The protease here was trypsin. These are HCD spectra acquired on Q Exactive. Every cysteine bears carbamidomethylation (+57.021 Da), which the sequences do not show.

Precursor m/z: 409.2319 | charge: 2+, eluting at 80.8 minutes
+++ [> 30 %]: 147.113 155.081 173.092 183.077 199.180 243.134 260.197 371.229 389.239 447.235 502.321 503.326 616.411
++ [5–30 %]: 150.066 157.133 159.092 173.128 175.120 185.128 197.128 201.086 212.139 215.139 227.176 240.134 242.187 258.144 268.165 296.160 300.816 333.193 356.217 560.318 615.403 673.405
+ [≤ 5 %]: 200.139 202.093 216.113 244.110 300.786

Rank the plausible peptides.
GSILGGWK
Confidence: confident
Could also be: -

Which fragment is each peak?
147.11 y1 | 371.23 b4 | 447.24 y4 | 560.32 y5 | 159.09 Imm-W | 240.13 b3-18 | 673.41 y6 | 258.14 b3 | 333.19 y2

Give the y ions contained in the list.
y1, y2, y4, y5 and y6.

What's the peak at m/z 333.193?
For m/z 333.193, the assignment is y2: the last 2 residues (WK), charge 1+.

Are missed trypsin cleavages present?
Zero missed sites.

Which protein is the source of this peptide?
Alcohol dehydrogenase 6 (Adh6, Q5XI95), residues 318 to 325 (shared; other genes: 1).